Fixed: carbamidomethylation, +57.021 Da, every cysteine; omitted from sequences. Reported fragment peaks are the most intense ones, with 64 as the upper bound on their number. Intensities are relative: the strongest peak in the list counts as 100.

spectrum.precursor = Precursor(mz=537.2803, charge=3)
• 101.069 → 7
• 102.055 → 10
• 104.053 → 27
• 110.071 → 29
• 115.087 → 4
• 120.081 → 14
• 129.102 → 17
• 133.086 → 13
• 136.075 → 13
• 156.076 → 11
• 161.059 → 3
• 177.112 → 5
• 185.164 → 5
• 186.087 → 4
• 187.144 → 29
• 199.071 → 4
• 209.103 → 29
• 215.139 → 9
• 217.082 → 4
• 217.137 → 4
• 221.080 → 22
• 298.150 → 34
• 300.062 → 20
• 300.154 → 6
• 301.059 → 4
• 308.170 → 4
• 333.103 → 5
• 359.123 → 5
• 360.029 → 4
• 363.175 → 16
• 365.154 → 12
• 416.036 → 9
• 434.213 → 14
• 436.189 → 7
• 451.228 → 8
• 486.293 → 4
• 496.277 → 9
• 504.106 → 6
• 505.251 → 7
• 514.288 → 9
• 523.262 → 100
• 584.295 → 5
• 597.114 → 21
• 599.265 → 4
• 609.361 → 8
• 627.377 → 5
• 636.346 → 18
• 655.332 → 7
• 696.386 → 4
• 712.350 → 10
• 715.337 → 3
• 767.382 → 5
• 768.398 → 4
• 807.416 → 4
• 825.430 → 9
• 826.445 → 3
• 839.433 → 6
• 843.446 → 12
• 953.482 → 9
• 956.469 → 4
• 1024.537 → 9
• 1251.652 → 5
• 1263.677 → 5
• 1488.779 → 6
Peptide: TLEGLLSEMLPQHAA (0.99)
Calculated monoisotopic mass: 1608.8181 Da | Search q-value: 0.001 | Source protein: Promotilin (MLN, P12872) | Location: 100-114 | Neutral mass: 1608.819 Da | Residues whose order the peaks leave open: T1-L2, E3-L5, S7-E8, P11-Q12, H13-A15
Explained peaks: 523.262 -> y5; 298.150 -> y3; 110.071 -> imm H; 209.103 -> int HA; 187.144 -> a2; 104.053 -> imm M; 636.346 -> y6; 363.175 -> int PQH; 434.213 -> int PQHA; 843.446 -> b8; 102.055 -> imm E; 825.430 -> b8-H2O; 496.277 -> b5-H2O; 215.139 -> b2; 514.288 -> b5; 609.361 -> b6-H2O; 300.154 -> int LEG; 627.377 -> b6; 767.382 -> y7; 217.082 -> int SE; 486.293 -> a5; 956.469 -> b9-H2O; 199.071 -> int SE-H2O; 696.386 -> b7-H2O

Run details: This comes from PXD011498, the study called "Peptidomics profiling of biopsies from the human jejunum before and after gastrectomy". Species: Homo sapiens. The sample: material: jejunum biopsy tissue; extract: peptides, guanidine HCl homogenate, acetonitrile precipitation, HLB solid phase extraction, reduced and alkylated. The peptides were measured without protease digestion. Mass spectrometer used: Q Exactive.